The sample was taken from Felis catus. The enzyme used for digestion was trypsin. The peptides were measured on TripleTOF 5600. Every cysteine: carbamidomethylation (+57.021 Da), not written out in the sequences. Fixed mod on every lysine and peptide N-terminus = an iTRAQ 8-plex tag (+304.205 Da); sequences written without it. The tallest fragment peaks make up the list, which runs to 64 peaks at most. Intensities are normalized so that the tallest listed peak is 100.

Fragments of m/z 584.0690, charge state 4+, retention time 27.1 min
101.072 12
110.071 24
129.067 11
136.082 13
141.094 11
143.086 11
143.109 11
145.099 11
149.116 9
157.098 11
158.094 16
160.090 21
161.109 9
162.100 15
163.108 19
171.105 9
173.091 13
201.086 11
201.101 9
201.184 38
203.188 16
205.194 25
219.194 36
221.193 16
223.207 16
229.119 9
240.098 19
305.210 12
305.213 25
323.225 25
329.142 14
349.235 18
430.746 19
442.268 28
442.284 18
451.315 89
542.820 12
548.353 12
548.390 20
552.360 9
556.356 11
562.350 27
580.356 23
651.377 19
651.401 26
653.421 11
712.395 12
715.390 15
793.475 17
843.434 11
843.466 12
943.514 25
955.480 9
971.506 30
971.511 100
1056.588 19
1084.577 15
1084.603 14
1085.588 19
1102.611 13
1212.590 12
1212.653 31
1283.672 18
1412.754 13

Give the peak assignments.
101.072: immonium Q, 110.071: immonium H, 305.213: intact tag, 329.142: QAE internal, 442.268: b1, 451.315: y1, 562.350: y2-H2O, 580.356: y2, 651.401: y3, 715.390: b3, 793.475: y5, 843.434: b4, 971.506: b5, 1056.588: a6, 1084.577: b6, 1085.588: b6 isotope, 1212.653: b7, 1283.672: b8, 1412.754: b9

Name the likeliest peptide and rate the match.
HLCQQLQAEQAAAEK
How sure: 0.99

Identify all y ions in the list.
y1, y2, y3 and y5.

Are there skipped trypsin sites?
Missed cleavages: none.

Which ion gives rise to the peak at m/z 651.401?
The ion y3 accounts for m/z 651.401: the last 3 residues (AEK), charge 1+.